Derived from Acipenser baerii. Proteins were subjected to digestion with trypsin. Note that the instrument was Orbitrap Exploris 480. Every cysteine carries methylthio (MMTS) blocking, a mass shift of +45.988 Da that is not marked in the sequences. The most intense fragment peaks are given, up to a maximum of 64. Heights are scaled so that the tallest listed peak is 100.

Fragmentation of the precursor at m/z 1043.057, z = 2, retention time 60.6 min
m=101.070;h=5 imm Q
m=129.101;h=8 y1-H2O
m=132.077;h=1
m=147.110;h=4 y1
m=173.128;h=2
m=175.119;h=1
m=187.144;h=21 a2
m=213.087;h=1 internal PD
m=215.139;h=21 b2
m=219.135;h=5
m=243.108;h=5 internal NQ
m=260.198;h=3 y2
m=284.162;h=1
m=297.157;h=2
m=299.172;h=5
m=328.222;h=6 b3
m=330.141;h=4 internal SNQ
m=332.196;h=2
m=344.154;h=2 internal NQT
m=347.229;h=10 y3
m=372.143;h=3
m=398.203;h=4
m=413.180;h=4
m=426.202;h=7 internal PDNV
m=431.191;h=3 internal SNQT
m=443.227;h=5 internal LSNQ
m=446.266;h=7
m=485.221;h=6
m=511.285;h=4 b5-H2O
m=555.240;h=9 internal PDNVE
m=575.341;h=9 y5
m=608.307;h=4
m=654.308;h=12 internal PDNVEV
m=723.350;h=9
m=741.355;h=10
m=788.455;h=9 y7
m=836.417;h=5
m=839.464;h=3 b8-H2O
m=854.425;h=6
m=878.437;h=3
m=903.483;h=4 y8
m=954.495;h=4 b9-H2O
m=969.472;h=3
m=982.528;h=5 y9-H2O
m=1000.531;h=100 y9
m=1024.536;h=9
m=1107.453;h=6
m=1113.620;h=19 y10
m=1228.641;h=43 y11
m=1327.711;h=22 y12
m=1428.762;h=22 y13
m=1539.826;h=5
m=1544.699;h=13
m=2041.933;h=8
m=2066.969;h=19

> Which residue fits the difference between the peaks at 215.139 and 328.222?
Spacing 113.083 -> leucine or isoleucine (L/I), residue mass 113.084.

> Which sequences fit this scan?
TILSNQTVDIPDNVEVSLK
Reliability: 99%
Other candidates: none close